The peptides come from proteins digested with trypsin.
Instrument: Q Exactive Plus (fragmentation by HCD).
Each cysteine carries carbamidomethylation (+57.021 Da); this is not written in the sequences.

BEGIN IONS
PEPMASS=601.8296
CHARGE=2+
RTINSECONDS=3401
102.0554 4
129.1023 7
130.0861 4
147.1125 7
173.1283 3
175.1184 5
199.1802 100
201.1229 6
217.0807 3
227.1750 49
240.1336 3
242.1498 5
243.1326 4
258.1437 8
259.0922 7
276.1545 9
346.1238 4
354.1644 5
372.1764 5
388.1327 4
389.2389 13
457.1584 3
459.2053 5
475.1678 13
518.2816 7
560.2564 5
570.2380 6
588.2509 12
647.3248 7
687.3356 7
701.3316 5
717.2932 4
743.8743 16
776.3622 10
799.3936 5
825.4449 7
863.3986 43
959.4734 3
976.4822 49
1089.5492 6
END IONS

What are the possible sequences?
LLLSEEEIEK
Probability: 99%

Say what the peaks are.
102.06 is immonium E, 129.10 is y1-18, 130.09 is y1-17, 147.11 is y1, 173.13 is internal-LS-28, 199.18 is a2, 201.12 is internal-LS, 217.08 is internal-SE, 227.18 is b2, 243.13 is internal-EI, 258.14 is y2-18, 259.09 is internal-EE, 276.15 is y2, 346.12 is internal-SEE, 354.16 is internal-EEI-18, 372.18 is internal-EEI, 388.13 is internal-EEE, 389.24 is y3, 459.21 is internal-LSEE, 475.17 is internal-SEEE, 518.28 is y4, 647.32 is y5, 776.36 is y6, 863.40 is y7, 976.48 is y8

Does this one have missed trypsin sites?
Missed sites: 0.

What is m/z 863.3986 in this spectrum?
The peak at m/z 863.3986 is assigned to y7, which represents the last 7 residues (SEEEIEK), charge 1+.

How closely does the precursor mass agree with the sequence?
Expected m/z 601.8294; deviation +0.4 ppm.

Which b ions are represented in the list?
b2.